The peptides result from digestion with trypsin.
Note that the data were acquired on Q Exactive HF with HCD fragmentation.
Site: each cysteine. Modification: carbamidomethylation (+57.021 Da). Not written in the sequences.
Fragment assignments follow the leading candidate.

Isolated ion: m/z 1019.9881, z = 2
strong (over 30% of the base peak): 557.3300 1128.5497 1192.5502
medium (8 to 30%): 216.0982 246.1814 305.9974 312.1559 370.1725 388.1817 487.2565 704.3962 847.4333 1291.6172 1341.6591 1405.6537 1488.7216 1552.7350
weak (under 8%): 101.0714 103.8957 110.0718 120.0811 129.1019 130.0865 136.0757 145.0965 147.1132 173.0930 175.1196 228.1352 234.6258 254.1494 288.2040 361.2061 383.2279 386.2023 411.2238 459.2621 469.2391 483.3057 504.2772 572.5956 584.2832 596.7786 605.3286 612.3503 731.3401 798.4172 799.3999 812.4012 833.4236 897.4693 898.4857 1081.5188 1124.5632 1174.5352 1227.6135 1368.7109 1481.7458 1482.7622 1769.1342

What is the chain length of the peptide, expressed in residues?
The peptide has 18 residues.

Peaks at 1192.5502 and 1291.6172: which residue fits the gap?
Difference 99.0670, in line with valine (V) (residue mass 99.0684).

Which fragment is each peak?
101.0714 [Imm-Q], 120.0811 [Imm-F], 145.0965 [a2], 173.0930 [b2], 175.1196 [y1], 216.0982 [int SQ], 228.1352 [int QV], 288.2040 [y2], 370.1725 [b4-H2O], 386.2023 [int ASQV], 388.1817 [b4], 469.2391 [b5-H2O], 487.2565 [b5], 504.2772 [y4], 596.7786 [y10^2+], 605.3286 [y5], 704.3962 [y6], 731.3401 [b7-NH3], 847.4333 [b8], 1128.5497 [y10-CH4SO], 1174.5352 [y10-H2O], 1192.5502 [y10], 1291.6172 [y11], 1341.6591 [y12-CH4SO], 1405.6537 [y12], 1552.7350 [y13]

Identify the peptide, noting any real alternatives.
#1 TASQVFNVPM[Oxidation]EDVTSELR (99%)

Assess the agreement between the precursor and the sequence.
Error -3.0 ppm vs. calculated m/z 1019.9911.

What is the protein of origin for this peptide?
DNA polymerase I (polA, Q18AY7), residues 691 to 708.

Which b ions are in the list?
b2, b4, b5 and b8.

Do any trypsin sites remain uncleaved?
No missed cleavages.